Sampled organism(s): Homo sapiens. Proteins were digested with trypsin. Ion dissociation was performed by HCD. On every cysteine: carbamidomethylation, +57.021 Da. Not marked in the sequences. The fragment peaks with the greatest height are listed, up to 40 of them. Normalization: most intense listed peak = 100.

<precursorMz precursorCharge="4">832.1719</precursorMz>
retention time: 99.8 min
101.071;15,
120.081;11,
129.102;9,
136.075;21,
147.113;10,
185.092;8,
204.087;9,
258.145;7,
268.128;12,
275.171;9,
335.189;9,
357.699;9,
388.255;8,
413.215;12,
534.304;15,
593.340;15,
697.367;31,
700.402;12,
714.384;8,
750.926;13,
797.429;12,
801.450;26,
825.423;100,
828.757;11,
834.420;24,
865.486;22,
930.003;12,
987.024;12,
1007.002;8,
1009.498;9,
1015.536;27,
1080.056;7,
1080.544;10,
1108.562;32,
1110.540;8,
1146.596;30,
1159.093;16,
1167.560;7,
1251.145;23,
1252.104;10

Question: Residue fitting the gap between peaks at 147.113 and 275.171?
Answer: The gap equals 128.058 and corresponds to glutamine (Q), which has a residue mass of 128.059.

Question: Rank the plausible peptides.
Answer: YRITYQPSTGEGNEQTTTIGGRQNSVVLQK
Match confidence: 99%
Other possibilities: none

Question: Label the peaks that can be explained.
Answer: 101.071 [imm. Q] | 129.102 [y1-H2O] | 136.075 [imm. Y] | 147.113 [y1] | 185.092 [int. PS] | 258.145 [y2-NH3] | 275.171 [y2] | 388.255 [y3] | 413.215 [b6^2] | 534.304 [b4] | 593.340 [y11^2] | 697.367 [b5] | 700.402 [y13^2] | 750.926 [y14^2] | 797.429 [a6] | 801.450 [y15^2] | 825.423 [b6] | 834.420 [y24^3] | 865.486 [y16^2] | 930.003 [y17^2] | 987.024 [y18^2] | 1009.498 [b8] | 1015.536 [y19^2] | 1080.056 [y20^2] | 1108.562 [y21^2] | 1110.540 [b9] | 1159.093 [y22^2] | 1167.560 [b10] | 1251.145 [y24^2]

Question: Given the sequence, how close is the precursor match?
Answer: -3.4 ppm, based on a calculated m/z of 832.1747.

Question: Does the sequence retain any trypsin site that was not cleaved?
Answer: Count: 2. Location: after R2 and R22.

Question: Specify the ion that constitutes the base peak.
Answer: m/z 825.423 is assigned as b6, that is, the first 6 residues (YRITYQ), charge 1+.

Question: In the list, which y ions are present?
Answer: y1, y2, y3, y11, y13, y14, y15, y16, y17, y18, y19, y20, y21, y22 and y24.